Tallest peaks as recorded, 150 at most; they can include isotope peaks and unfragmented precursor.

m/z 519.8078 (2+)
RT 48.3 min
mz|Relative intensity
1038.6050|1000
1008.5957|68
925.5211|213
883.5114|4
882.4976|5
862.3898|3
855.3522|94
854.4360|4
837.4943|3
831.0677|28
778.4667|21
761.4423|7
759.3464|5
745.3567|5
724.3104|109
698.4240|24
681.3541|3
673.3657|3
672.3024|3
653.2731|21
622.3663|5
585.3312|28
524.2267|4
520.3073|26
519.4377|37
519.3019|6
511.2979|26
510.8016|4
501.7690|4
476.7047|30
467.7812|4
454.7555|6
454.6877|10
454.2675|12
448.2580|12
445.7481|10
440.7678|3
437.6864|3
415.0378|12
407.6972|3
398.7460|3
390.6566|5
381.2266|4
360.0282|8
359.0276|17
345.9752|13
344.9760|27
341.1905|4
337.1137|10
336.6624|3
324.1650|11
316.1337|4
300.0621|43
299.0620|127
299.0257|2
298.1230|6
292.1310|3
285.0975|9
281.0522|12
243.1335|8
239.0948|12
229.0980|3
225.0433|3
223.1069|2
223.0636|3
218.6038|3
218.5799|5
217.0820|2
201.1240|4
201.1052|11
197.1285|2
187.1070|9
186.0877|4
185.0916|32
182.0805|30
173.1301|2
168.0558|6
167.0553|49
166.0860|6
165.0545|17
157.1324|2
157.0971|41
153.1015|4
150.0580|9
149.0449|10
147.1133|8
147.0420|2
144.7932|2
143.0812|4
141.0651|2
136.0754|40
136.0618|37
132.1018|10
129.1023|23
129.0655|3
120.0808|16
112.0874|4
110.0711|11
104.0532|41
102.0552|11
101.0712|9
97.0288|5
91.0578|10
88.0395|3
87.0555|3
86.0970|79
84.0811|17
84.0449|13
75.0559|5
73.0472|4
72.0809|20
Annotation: 132.1018: y1 +L; 585.3312: y5; 698.4240: y6 +L; 185.0916: b2 +SP; 341.1905: b3 +R; 622.3663: b6 +LPA; 778.4667: b7 +R; 454.2675: b8(2+) +E; 243.1335: y2-H2O; 837.4943: y7-NH3; 467.7812: y8-NH3(2+); 324.1650: b3-NH3; 761.4423: b7-NH3; 381.2266: b7-NH3(2+); 445.7481: b8-NH3(2+); 157.0971: a2; 510.8016: parent-H2O(2+); 511.2979: parent-NH3(2+); 1038.6050: parent; 84.0449: immonium E-H2O; 86.0970: immonium L/I; 102.0552: immonium E; 112.0874: immonium R-NH3
Suggested sequence: SPRLPAREL - 90%
Calculated monoisotopic mass: 1037.5982 Da
Precursor error: +2.8 ppm
Backbone bonds with an ion: 6 of 8
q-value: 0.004
Source protein: Iron-sulfur cluster assembly enzyme ISCU (ISCU, Q9H1K1)
Location: 20-28
Protein's organism: Homo sapiens
Precursor neutral mass: 1037.601 Da
Stretches of unproven order: S1-P2, P5-A6
Probably mixed in: SPMAERSMM (2+), giving 150.0580: y1; 316.1337: b3; 653.2731: y5; 724.3104: y6; 759.3464: b7; 855.3522: y7

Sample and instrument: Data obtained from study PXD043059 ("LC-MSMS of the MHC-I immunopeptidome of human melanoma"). The biological source of the sample is Homo sapiens. Sample details: extract: MHC class I immunoprecipitated peptides. Digestion: none; peptides measured without protease treatment. Mass spectrometer: orbitrap.